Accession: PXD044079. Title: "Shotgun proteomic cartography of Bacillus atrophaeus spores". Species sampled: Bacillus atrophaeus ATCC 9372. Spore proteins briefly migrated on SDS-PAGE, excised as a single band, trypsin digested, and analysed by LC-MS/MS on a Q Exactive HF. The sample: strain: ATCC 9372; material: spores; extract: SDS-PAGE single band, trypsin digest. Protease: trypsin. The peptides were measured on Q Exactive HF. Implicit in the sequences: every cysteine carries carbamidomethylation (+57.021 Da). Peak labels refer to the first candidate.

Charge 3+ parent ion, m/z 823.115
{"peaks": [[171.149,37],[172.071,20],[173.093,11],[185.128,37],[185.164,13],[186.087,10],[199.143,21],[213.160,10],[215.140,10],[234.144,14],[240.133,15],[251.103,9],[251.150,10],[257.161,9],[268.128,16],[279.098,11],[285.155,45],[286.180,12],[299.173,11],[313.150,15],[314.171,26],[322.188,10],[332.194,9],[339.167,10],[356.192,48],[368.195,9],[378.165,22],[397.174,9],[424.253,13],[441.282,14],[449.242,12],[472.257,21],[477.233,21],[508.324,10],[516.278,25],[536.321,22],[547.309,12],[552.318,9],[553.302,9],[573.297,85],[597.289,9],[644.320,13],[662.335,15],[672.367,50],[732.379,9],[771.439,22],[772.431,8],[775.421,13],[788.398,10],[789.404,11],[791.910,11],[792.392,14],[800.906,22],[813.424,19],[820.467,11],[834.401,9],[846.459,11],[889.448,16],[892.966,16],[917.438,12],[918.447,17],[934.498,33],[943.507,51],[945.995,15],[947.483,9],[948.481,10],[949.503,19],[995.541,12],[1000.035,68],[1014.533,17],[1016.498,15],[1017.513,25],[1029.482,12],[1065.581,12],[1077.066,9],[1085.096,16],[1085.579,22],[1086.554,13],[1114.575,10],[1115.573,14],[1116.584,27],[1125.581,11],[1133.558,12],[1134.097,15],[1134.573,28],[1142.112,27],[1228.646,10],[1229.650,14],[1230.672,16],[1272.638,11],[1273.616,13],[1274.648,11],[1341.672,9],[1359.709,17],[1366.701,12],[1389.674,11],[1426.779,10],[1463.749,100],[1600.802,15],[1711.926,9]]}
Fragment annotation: 332.194 -> y4, 516.278 -> y6, 573.297 -> y7, 672.367 -> y8, 771.439 -> y9, 934.498 -> y10, 1366.701 -> y14, 1463.749 -> y15, 732.379 -> y15^2+, 1600.802 -> y16, 800.906 -> y16^2+, 892.966 -> y18^2+, 949.503 -> y19^2+, 1000.035 -> y20^2+, 1085.096 -> y22^2+, 1142.112 -> y23^2+, 185.128 -> b2, 299.173 -> b3, 356.192 -> b4, 257.161 -> y3-H2O, 791.910 -> y16-H2O^2+, 792.392 -> y16-NH3^2+, 339.167 -> b4-NH3, 552.318 -> b6-H2O, 553.302 -> b6-NH3, 186.087 -> internal-GAG, 285.155 -> internal-ING, 313.150 -> internal-PSGA, 322.188 -> internal-AIH
Interpretation: AINGITIAIHPGEFVYVVGPSGAGK
Match confidence: 0.99
Formula: C114H179N29O32
Calculated monoisotopic mass: 2466.3271 Da
Share of listed intensity explained: 42%
Bonds covered: 15 of 24
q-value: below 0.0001
Organism: Bacillus atrophaeus
Observed mass: 2466.323 Da
Stretches of unproven order: A1-I2, A8-I9, G12-V15, P20-S21, G22-K25